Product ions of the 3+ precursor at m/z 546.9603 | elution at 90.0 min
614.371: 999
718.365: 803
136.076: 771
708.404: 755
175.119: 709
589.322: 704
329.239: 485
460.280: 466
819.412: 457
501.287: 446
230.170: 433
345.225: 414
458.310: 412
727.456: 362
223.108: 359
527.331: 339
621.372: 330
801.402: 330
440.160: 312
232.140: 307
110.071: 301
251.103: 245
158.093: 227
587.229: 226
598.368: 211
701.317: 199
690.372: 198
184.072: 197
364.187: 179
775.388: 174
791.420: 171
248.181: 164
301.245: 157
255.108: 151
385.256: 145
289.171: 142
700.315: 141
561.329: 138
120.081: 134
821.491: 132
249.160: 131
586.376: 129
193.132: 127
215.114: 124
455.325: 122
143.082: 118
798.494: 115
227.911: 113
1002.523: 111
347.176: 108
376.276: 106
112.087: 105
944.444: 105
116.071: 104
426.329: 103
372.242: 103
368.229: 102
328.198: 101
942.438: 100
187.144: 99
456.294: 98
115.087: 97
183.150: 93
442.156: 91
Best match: (ac)-MEHFLLEVAAAPLR (prob. 99%)
PTMs: acetylation on the N-terminus | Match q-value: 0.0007 | Protein match: Midasin (MDN1, Q9NU22) | Protein's organism: Homo sapiens | Observed mass: 1637.859 Da | Residues the ladder does not order: M1-H3, L6-E7, P12-L13
Explained peaks: 110.071 -> H immonium, 112.087 -> R-NH3 immonium, 120.081 -> F immonium, 158.093 -> y1-NH3, 175.119 -> y1, 193.132 -> y3^2+, 368.229 -> y3-NH3, 385.256 -> y3, 440.160 -> b3, 456.294 -> y4, 527.331 -> y5, 587.229 -> b4, 598.368 -> y6, 700.315 -> b5, 942.438 -> b7

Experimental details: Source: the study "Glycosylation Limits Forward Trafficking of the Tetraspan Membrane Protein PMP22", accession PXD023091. Biological source: Homo sapiens. The study asks how N-glycosylation and ER quality control factors limit plasma membrane trafficking of PMP22 and its Charcot-Marie-Tooth disease variants. Myc-tagged wild type, glycosylation-deficient N41Q and unstable L16P PMP22 were expressed in HEK293 cells and co-immunoprecipitated with anti-myc beads; interacting proteins were quantified by TMT 6-plex against mock (untagged) controls. HEK293 cells transfected with myc-PMP22 variants; anti-myc co-IP from CHAPS lysates, chloroform/methanol precipitation, trypsin digestion, TMT 6-plex labelling; MudPIT LC-MS/MS on Q Exactive HF or Exploris 480, DDA HCD. The sample: strain: HEK293; material: cell lysate; treatment: anti-myc co-immunoprecipitation (PMP22 bait); extract: anti-myc immunoprecipitate; method: TMT 6-plex, MudPIT LC-MS/MS. Proteins were digested with trypsin. How were the ions fragmented? By HCD.